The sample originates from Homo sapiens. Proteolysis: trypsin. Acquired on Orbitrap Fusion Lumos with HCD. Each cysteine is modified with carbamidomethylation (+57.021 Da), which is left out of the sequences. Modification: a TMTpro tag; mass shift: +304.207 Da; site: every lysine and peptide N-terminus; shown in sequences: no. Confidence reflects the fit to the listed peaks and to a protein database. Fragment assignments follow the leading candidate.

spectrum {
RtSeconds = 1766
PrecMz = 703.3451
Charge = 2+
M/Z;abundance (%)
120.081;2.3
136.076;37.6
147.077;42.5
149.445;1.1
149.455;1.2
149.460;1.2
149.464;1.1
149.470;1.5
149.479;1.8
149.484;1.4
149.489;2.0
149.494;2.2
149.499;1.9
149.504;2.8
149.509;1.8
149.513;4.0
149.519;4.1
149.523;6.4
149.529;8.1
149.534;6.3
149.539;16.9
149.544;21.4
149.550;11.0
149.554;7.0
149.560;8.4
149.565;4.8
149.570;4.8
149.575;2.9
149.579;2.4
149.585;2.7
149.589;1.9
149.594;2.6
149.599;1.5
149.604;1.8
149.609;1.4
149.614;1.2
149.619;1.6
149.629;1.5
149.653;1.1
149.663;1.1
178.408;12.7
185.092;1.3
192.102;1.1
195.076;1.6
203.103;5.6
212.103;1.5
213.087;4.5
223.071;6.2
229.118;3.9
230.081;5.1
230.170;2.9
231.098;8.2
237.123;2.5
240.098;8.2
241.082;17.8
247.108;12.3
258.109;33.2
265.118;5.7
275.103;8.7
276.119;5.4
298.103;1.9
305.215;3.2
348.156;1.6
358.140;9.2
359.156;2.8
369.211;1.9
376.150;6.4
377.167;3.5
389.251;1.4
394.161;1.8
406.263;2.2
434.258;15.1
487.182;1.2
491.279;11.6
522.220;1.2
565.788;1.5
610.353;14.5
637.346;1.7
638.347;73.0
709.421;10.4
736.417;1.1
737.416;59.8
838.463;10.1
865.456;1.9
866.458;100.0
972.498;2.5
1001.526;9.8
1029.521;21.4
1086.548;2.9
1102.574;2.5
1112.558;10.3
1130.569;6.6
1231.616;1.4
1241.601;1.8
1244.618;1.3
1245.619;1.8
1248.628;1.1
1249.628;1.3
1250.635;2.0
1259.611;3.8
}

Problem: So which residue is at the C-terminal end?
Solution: It is glutamine (Q).

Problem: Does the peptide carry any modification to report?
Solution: Nope.

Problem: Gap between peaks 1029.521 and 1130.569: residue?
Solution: The distance between the peaks is 101.048, which fits the residue mass of threonine (T), 101.048.

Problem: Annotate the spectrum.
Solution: 120.081 = Imm-F, 136.076 = Imm-Y, 147.077 = y1, 203.103 = internal-TE-CO, 213.087 = internal-TE-H2O, 229.118 = internal-VE, 231.098 = internal-TE, 237.123 = internal-YT-CO, 247.108 = internal-YT-H2O, 258.109 = y2-H2O, 265.118 = internal-YT, 276.119 = y2, 305.215 = tag ion, 359.156 = y3-H2O, 376.150 = internal-EYT-H2O, 377.167 = y3, 394.161 = internal-EYT, 406.263 = a1, 434.258 = b1, 491.279 = b2, 522.220 = y4-H2O, 610.353 = a3, 638.347 = b3, 709.421 = a4, 737.416 = b4, 838.463 = a5, 866.458 = b5, 1001.526 = a6, 1029.521 = b6, 1102.574 = a7, 1112.558 = b7-H2O, 1130.569 = b7, 1231.616 = a8, 1241.601 = b8-H2O, 1259.611 = b8

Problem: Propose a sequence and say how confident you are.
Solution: {"EGFVEYTEQ": 0.99}

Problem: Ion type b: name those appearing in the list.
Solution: b1, b2, b3, b4, b5, b6, b7 and b8.

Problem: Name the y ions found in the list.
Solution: y1, y2 and y3.

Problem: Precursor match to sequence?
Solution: We calculate m/z 703.3440, so the error is +1.6 ppm.